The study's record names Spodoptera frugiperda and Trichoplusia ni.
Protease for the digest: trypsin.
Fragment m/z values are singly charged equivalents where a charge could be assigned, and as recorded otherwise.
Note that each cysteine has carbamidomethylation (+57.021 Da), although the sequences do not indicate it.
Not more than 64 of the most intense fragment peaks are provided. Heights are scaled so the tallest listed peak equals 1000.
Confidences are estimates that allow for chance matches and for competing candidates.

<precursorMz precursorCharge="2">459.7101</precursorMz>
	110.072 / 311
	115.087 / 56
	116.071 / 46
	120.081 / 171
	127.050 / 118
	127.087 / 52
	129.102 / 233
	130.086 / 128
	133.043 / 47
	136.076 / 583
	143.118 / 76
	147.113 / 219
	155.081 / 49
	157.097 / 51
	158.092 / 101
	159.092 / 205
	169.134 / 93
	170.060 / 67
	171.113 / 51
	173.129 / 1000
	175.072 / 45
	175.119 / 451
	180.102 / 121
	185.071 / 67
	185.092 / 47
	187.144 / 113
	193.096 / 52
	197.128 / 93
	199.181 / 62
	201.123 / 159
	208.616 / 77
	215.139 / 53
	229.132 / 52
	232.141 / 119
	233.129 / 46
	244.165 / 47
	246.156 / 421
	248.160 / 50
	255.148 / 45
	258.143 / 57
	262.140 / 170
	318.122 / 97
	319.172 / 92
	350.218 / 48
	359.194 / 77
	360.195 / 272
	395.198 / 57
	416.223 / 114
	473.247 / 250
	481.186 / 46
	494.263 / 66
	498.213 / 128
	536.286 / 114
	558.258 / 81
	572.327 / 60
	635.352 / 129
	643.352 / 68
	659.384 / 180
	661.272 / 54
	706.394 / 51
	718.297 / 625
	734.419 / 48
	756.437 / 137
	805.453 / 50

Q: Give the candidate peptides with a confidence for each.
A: SLGYYCR (probable, 85%)

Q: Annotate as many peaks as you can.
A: 133.043 -> C(cam) immonium, 136.076 -> Y immonium, 158.092 -> y1-NH3, 173.129 -> a2, 175.119 -> y1, 201.123 -> b2, 258.143 -> b3, 318.122 -> y2-NH3, 481.186 -> y3-NH3, 498.213 -> y3, 661.272 -> y4, 718.297 -> y5

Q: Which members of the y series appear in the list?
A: y1, y3, y4 and y5.